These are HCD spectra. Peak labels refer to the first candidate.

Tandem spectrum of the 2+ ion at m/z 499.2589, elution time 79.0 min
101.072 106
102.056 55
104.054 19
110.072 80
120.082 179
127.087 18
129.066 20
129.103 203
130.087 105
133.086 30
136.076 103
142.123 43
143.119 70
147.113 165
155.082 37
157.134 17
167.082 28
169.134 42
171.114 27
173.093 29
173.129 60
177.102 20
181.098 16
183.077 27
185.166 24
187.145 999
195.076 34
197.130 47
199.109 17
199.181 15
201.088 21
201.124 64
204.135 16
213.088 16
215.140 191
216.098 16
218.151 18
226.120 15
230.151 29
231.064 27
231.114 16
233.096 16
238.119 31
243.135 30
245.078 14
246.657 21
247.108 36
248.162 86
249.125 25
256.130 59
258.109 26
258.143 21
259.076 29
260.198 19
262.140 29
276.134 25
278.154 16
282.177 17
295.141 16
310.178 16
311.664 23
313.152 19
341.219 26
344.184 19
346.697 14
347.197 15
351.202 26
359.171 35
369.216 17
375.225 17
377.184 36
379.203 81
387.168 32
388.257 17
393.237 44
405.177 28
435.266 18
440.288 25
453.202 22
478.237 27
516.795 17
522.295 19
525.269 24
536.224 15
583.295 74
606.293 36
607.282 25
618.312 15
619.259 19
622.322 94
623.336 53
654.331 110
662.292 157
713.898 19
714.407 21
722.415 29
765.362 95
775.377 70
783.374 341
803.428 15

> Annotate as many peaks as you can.
147.113 is y1 +K; 248.162 is y2 +T; 379.203 is y3 +M; 583.295 is y5 +GF; 654.331 is y6 +A; 783.374 is y7 +E; 215.140 is b2 +TI; 344.184 is b3 +E; 129.103 is y1-H2O; 130.087 is y1-NH3; 230.151 is y2-H2O; 765.362 is y7-H2O; 197.130 is b2-H2O; 187.145 is a2; 101.072 is AG-CO internal; 129.066 is AG internal; 173.093 is EA-CO internal; 183.077 is EA-H2O internal; 201.088 is EA internal; 233.096 is MT internal; 243.135 is IE internal; 258.109 is EAG internal; 276.134 is AGF internal; 405.177 is EAGF internal; 102.056 is Imm-E; 104.054 is Imm-M; 120.082 is Imm-F

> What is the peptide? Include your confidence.
TIEAGFMTK
Certainty: 99%

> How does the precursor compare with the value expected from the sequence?
The error is +8.2 ppm, given a calculated m/z of 499.2548.

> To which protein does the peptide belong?
Isocitrate dehydrogenase [NADP] cytoplasmic (IDH1, O75874), residues 366 to 374.

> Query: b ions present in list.
b2 and b3.